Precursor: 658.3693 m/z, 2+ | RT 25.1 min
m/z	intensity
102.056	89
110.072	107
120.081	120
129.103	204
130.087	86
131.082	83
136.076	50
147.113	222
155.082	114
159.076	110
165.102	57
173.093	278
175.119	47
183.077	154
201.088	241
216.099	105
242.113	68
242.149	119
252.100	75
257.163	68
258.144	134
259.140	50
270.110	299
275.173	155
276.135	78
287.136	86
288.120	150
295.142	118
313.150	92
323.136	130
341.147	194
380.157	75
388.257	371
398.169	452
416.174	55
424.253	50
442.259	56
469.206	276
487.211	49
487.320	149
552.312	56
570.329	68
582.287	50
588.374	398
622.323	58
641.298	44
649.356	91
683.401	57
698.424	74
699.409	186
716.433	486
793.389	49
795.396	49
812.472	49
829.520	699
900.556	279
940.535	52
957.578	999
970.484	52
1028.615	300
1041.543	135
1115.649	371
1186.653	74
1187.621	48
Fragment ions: {"147.113": "y1", "275.173": "y2", "388.257": "y3", "588.374": "y5", "716.433": "y6", "829.520": "y7", "900.556": "y8", "957.578": "y9", "1028.615": "y10", "1115.649": "y11", "201.088": "b2", "288.120": "b3", "129.103": "y1-H2O", "130.087": "y1-NH3", "257.163": "y2-H2O", "258.144": "y2-NH3", "698.424": "y6-H2O", "699.409": "y6-NH3", "183.077": "b2-H2O", "270.110": "b3-H2O", "341.147": "b4-H2O", "398.169": "b5-H2O", "469.206": "b6-H2O", "582.287": "b7-H2O", "102.056": "a1", "173.093": "a2", "649.356": "prec-H2O²⁺", "131.082": "internal AS-CO", "159.076": "internal AS", "216.099": "internal SAG", "242.149": "internal LQ", "287.136": "internal ASAG"}
Proposed sequence: EASAGALQTVLQK
Probability correct: 99%
Formula: C56H98N16O20
Calculated mass: 1314.7143 Da
Intensity explained: 77%
Bond coverage: 10 of 12
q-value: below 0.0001
Source protein: Ribonuclease R (rnr, Q728Y5)
Taxon: Nitratidesulfovibrio vulgaris

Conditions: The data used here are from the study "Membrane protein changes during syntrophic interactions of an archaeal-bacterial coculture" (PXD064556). Species in the dataset: Nitratidesulfovibrio vulgaris str. Hildenborough and Methanococcus maripaludis S2. The sample: material: whole cells; medium: CCMA medium, anaerobic, 37 °C; time: stationary phase. The proteins underwent trypsin digestion. Fragmentation: HCD; instrument: Orbitrap Exploris 480.